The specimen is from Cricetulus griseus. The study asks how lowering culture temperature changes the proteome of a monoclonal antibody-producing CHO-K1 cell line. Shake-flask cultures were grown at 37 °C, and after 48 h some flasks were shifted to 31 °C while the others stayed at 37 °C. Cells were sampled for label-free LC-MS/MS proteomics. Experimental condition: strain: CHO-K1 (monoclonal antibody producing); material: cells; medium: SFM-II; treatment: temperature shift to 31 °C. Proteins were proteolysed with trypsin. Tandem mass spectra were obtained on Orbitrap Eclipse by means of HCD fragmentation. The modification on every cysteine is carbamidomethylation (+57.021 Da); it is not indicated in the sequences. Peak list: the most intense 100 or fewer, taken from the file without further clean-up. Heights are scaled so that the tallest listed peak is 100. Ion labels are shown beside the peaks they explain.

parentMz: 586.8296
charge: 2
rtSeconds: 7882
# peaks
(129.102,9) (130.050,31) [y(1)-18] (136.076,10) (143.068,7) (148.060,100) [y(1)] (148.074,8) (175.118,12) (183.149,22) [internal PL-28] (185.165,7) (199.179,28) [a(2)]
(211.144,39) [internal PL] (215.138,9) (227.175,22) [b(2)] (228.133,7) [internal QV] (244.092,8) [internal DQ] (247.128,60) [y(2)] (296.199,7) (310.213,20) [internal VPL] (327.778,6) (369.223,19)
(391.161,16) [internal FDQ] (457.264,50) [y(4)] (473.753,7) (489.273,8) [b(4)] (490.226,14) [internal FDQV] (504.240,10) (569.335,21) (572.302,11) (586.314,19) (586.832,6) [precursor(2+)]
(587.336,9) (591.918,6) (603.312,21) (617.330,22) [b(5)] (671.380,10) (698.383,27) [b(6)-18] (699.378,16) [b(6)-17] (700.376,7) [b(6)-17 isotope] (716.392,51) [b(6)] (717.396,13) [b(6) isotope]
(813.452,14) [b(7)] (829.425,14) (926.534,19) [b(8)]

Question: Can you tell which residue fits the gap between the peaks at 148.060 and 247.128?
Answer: For a gap of 99.068, the match is valine (V), with residue mass 99.068.

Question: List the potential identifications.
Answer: LLFDQVPLVE, 0.99

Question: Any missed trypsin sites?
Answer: None were missed.

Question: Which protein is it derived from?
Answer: Glutathione S-transferase (H671_4g12947, A0A061I6A0), residues 63 to 72; number of other genes with the same peptide: 1.

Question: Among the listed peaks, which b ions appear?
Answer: b2, b4, b5, b6, b7 and b8.

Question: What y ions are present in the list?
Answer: y1, y2 and y4.